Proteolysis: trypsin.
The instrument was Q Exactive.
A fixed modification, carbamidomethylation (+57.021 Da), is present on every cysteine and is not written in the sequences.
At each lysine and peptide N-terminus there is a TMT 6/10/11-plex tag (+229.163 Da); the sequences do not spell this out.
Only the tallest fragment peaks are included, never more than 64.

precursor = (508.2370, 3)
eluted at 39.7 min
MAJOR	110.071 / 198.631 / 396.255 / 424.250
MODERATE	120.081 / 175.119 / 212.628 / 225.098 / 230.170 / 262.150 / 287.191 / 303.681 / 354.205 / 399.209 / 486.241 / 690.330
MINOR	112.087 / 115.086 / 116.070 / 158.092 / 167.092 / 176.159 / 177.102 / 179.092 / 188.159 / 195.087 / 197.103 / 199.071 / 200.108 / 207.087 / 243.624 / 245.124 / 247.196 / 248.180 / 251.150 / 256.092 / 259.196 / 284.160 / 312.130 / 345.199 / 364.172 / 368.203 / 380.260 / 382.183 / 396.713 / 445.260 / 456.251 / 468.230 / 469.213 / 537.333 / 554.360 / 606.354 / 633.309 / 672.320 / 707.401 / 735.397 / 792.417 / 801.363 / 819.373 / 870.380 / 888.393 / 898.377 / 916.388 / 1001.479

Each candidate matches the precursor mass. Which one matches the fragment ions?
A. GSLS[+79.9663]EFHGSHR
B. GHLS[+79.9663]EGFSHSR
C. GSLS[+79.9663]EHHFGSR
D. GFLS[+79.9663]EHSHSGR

B, peptide GHLS[+79.9663]EGFSHSR. The b and y ion matches total 4 for A, 13 for B, 3 for C and 2 for D.

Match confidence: 99%
What each peak is: 110.07 Imm-H, 112.09 Imm-R-NH3, 120.08 Imm-F, 158.09 y1-NH3, 175.12 y1, 197.10 int(SH-CO), 200.11 y3++, 207.09 int(SH-H2O), 212.63 b2++, 225.10 int(SH), 230.17 tag ion, 243.62 y4++, 245.12 y2-NH3, 251.15 int(HL), 259.20 a1, 262.15 y2, 287.19 b1, 303.68 b4-H3PO4++, 312.13 int(SHS), 368.20 b5-H3PO4++, 382.18 y3-NH3, 396.26 a2, 396.71 b6-H3PO4++, 399.21 y3, 424.25 b2, 468.23 y4-H2O, 469.21 y4-NH3, 486.24 y4, 537.33 b3, 606.35 b4-H3PO4, 633.31 y5, 672.32 y6-H2O, 690.33 y6, 735.40 b5-H3PO4, 792.42 b6-H3PO4, 801.36 y7-H2O, 819.37 y7, 888.39 y8-H3PO4, 1001.48 y9-H3PO4